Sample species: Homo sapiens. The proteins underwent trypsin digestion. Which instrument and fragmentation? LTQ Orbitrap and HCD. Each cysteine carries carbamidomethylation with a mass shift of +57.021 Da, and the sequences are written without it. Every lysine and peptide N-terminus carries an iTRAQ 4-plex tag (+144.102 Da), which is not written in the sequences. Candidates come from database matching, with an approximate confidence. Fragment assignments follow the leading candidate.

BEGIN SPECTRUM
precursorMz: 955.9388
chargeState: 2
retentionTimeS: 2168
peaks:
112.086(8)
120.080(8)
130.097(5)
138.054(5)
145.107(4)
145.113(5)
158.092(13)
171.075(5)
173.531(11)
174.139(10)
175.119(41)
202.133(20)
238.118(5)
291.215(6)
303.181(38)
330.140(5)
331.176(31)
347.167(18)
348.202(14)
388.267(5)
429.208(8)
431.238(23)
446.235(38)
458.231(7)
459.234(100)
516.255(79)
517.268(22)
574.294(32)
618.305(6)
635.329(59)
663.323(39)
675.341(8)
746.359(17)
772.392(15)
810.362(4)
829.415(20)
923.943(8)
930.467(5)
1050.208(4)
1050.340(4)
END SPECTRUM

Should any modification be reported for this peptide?
Yes - oxidation on M6.

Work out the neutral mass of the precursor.
1909.863 Da. Working: subtract the proton mass 1.00728 from the m/z, then multiply by 2.

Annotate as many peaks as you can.
ion	m/z
imm(R-NH3)	112.086
imm(F)	120.080
whole tag	145.107
y1-NH3	158.092
a1	174.139
y1	175.119
b1	202.133
a2	303.181
y3-NH3	330.140
b2	331.176
y3	347.167
y4-NH3	429.208
a3	431.238
y4	446.235
b3	459.234
b4	516.255
y5	517.268
y6	574.294
a5	635.329
b5	663.323
y7	675.341
b6-CH4SO	746.359
y8	772.392
b6	810.362
y9	829.415
precursor-CH4SO++	923.943
y10	930.467

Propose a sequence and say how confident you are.
GEQGFM(ox)GNTGPTGAVGDR 99%

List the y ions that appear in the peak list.
y1, y3, y4, y5, y6, y7, y8, y9 and y10.

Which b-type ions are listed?
b1, b2, b3, b4, b5 and b6.

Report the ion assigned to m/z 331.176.
m/z: 331.176 | Ion: b2 | Description: the first 2 residues (GE), charge 1+